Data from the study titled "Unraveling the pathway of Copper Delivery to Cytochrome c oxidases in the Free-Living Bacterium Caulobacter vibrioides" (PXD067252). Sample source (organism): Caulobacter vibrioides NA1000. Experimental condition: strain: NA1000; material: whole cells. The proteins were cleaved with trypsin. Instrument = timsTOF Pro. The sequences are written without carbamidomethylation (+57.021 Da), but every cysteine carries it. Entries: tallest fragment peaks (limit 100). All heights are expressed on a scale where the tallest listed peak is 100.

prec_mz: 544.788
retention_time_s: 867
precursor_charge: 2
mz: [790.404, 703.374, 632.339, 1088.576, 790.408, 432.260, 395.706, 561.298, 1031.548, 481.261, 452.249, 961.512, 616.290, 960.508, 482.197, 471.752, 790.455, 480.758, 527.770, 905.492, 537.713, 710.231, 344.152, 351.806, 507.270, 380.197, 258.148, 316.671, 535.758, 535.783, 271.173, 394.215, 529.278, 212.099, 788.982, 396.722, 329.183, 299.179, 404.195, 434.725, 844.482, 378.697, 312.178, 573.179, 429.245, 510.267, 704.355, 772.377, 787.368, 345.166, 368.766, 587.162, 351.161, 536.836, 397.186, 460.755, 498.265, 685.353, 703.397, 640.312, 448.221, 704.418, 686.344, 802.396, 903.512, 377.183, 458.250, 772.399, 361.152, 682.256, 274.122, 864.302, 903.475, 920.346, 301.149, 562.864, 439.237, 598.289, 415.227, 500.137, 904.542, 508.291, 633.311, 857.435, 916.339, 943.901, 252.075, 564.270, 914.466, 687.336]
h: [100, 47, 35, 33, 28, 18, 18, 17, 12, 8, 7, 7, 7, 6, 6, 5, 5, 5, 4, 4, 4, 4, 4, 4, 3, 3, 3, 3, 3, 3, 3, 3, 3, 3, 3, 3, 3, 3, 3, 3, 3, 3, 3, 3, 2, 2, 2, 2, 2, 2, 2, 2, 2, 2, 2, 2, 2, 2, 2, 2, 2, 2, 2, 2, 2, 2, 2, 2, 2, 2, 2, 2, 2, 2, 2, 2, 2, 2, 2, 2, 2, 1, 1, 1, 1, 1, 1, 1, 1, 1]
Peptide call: GAGLSAAEKER
Match confidence: 0.99
Calculated mass: 1087.5622 Da; Matched intensity: 57%; Bonds covered: 9 of 10; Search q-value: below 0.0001; Source protein: Curli production assembly/transport component csgg (CCNA_02207, A0A0H3CBG3); Position in protein: 91-101; Protein's organism: Caulobacter vibrioides; Observed mass: 1087.561 Da; Residues the ladder does not order: K9-E10
Ions assigned: 316.671 -> y5++; 329.183 -> int. AEK; 395.706 -> y7++; 415.227 -> y3-NH3; 432.260 -> y3; 452.249 -> y8++; 471.752 -> y9-H2O++; 480.758 -> y9++; 507.270 -> y10-H2O++; 510.267 -> b7-H2O; 535.783 -> prec-H2O++; 561.298 -> y4; 632.339 -> y5; 685.353 -> y6-H2O; 686.344 -> y6-NH3; 703.374 -> y6; 772.399 -> y7-H2O; 790.404 -> y7; 903.475 -> y8; 914.466 -> b10; 960.508 -> y9; 961.512 -> y9 iso1; 1031.548 -> y10